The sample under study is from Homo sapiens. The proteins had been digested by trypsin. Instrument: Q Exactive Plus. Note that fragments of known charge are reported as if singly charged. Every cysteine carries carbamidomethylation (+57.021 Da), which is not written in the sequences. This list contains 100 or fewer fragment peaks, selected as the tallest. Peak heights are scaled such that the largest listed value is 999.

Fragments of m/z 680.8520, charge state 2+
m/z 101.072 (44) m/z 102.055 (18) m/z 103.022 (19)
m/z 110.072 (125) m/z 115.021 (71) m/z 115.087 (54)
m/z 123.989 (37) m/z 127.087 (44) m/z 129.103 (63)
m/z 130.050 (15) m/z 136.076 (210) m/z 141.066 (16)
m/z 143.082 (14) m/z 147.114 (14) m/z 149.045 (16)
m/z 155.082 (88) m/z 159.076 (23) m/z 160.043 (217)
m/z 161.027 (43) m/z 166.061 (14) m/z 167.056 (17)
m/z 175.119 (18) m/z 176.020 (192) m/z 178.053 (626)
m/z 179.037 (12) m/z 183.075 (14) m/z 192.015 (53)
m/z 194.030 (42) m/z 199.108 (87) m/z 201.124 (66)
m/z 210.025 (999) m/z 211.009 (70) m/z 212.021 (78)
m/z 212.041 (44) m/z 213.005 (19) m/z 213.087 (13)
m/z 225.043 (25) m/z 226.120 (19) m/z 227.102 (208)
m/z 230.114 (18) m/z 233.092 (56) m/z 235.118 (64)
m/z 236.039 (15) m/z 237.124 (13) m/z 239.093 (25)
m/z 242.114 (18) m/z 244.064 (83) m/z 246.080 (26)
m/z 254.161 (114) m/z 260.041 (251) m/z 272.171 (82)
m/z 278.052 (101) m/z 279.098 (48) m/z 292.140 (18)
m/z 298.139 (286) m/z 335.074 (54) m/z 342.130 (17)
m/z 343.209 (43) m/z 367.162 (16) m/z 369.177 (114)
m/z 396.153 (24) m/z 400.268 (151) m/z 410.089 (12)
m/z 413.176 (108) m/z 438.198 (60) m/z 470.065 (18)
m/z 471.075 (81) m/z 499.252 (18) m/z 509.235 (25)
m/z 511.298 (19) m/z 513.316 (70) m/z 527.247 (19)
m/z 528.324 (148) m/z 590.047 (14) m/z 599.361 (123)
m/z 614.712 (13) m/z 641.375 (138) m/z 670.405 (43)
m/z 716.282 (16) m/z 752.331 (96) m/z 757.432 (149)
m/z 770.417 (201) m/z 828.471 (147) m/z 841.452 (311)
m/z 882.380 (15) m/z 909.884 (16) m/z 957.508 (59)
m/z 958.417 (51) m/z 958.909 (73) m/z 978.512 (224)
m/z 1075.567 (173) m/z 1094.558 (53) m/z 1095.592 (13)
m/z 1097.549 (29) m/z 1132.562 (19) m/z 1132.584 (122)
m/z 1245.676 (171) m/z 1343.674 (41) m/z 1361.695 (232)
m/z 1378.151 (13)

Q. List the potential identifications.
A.
1) DLGPHAEGQLAPR | 99%

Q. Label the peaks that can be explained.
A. 101.072 is imm(Q); 102.055 is imm(E); 110.072 is imm(H); 175.119 is y1+; 201.124 is a2+; 254.161 is y2-H2O+; 272.171 is y2+; 343.209 is y3+; 641.375 is y6+; 770.417 is y7+; 841.452 is y8+; 978.512 is y9+; 1075.567 is y10+; 1132.584 is y11+; 1245.676 is y12+

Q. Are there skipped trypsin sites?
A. None present.

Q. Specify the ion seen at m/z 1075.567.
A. mz=1075.567; ion=y10+; description=the last 10 residues (PHAEGQLAPR), charge 1+

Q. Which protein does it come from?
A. Solute carrier family 38 member 10 (SLC38A10, Q9HBR0), residues 1055 to 1067.